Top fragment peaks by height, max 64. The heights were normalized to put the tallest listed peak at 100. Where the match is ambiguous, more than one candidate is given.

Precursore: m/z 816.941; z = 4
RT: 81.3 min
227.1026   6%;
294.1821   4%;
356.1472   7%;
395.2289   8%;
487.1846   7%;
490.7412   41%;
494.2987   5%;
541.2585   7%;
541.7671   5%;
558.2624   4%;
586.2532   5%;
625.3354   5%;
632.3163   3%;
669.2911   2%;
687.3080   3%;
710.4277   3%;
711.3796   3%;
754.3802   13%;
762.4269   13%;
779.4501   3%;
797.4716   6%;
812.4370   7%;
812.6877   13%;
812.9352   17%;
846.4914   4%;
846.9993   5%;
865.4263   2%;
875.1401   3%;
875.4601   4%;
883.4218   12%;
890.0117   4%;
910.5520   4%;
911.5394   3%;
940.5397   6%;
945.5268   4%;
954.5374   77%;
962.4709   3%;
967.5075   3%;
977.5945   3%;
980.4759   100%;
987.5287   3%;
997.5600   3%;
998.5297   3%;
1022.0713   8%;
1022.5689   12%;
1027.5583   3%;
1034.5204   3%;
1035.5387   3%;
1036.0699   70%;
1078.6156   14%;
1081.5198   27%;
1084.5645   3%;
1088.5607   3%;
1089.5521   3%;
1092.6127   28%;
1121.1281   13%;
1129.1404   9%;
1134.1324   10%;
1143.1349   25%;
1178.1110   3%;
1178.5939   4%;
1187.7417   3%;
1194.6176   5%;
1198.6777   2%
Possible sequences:
* LRLQAQSLSTVGPRLASEYLTPEEMVTFK, 99%
Matched intensity: 82% | Backbone bonds with an ion: 17 of 28 | From protein: U4/U6.U5 tri-snRNP-associated protein 1 (SART1, O43290) | Position in protein: 372-400 | Protein's organism: Homo sapiens
Assigned peaks: 980.4759 [y8] | 954.5374 [b18 2+] | 1036.0699 [b19 2+] | 490.7412 [y8 2+] | 1092.6127 [b20 2+] | 1081.5198 [y9] | 1143.1349 [b21 2+] | 812.9352 [prec-NH3 4+ isotope] | 762.4269 [b21 3+] | 754.3802 [y6] | 812.6877 [prec-NH3 4+] | 883.4218 [y7] | 1134.1324 [b21-H2O 2+] | 395.2289 [y3] | 541.2585 [y9 2+] | 487.1846 [internal PEEM] | 812.4370 [prec-H2O 4+] | 356.1472 [internal PEE] | 227.1026 [internal PE] | 797.4716 [b7] | 625.3354 [y5] | 586.2532 [internal PEEMV] | 1194.6176 [y10] | 494.2987 [y4] | 846.9993 [b16 2+ isotope] | 910.5520 [b8] | 294.1821 [y2] | 890.0117 [b17 2+] | 846.4914 [b16 2+] | 945.5268 [b18-H2O 2+] | 1034.5204 [y18 2+] | 997.5600 [b9] | 779.4501 [b7-H2O] | 1027.5583 [b19-NH3 2+] | 1178.1110 [y21 2+] | 710.4277 [b6] | 962.4709 [y8-H2O] | 865.4263 [y7-H2O]

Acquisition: The sample material stems from Homo sapiens. Cleavage enzyme: trypsin. Fragmentation was done with HCD.